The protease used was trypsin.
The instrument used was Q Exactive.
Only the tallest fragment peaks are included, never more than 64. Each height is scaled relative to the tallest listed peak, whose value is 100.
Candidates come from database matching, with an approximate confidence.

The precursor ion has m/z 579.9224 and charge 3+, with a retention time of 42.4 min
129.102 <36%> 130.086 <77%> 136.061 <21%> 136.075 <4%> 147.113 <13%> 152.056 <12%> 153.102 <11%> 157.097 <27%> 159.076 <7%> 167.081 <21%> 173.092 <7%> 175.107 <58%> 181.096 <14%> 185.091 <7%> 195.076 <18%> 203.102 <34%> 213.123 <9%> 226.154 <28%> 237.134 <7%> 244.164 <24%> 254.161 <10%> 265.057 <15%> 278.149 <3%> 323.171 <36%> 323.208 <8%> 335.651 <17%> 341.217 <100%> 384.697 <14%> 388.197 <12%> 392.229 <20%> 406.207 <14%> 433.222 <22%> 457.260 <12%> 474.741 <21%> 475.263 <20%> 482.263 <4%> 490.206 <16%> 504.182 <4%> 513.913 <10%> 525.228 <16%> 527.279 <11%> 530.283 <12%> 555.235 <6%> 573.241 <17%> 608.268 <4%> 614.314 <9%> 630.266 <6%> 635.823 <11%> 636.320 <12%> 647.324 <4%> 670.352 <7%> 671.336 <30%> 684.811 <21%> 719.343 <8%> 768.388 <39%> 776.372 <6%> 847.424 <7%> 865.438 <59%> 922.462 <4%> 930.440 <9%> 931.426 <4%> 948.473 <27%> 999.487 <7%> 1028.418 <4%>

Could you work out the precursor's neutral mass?
Neutral mass: 1736.745 Da; formula: (m/z − 1.00728) × 3.

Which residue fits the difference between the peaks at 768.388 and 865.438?
That is a gap of 97.050, so it matches proline (P) (residue mass 97.053).

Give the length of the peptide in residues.
Number of residues: 16.

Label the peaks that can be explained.
y(1)-H2O	129.102
y(1)-NH3	130.086
y(1)	147.113
a(2)	175.107
b(2)-H2O	185.091
b(2)	203.102
y(2)-H2O	226.154
y(2)	244.164
internal-PS[+79.9663]	265.057
y(3)-H2O	323.208
y(3)	341.217
y(8)^2	384.697
y(9)^2	433.222
y(10)-H3PO4^2	474.741
internal-PS[+79.9663]PK	490.206
internal-PPGSGE	525.228
y(5)	527.279
y(6)	614.314
y(7)	671.336
y(14)-H3PO4^2	719.343
y(8)	768.388
y(9)-H2O	847.424
y(9)	865.438
y(10)-H3PO4	948.473

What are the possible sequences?
TTPS[+79.9663]PKT[+79.9663]PPGSGEPPK
Conf.: highly likely
Close rivals: TT[+79.9663]PSPKT[+79.9663]PPGSGEPPK (less likely)

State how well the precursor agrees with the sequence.
Taking 579.9214 as the calculated m/z, the error equals +1.7 ppm.

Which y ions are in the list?
y1, y2, y3, y5, y6, y7, y8 and y9.

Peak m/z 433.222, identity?
That peak, m/z 433.222, is y(9)^2: the last 9 residues (PPGSGEPPK), charge 2+.

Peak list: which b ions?
b2.